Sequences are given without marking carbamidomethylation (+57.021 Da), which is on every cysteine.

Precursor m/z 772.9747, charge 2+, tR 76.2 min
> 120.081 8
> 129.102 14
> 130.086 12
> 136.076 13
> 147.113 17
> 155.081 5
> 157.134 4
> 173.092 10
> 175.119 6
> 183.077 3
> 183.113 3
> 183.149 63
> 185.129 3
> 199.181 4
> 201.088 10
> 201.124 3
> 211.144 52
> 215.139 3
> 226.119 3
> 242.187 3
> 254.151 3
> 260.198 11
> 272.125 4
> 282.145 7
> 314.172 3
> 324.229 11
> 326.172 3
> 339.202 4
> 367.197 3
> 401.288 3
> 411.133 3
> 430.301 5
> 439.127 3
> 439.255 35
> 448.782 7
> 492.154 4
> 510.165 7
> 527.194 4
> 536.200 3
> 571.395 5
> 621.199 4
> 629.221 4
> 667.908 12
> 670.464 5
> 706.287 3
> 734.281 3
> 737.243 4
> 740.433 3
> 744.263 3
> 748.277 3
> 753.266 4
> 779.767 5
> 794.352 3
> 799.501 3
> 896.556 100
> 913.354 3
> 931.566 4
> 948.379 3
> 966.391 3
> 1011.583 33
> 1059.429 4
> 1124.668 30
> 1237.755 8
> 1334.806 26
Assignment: PIPLLDPEVAVILR - almost certain
Calculated monoisotopic mass: 1543.9338 Da
Precursor error: +0.7 ppm
Bonds covered: 10 of 13
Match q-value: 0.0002
Protein: Transcription termination/antitermination protein NusG (nusG, A0A857DFZ7)
Species: Dehalobacter restrictus
Peak labels:
896.556 y8
183.149 a2
211.144 b2
439.255 internal-PLLD
1011.583 y9
1124.668 y10
1334.806 y12
667.908 y12^2
324.229 internal-IPL
1237.755 y11
448.782 y8^2
175.119 y1
670.464 y6
571.395 y5
326.172 internal-LDP
799.501 y7
401.288 y3

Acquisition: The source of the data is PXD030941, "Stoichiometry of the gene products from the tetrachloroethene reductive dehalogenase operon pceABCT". Sample: Dehalobacter restrictus. Protease for the digest: trypsin. Instrument = Orbitrap Exploris 480; fragmentation = HCD.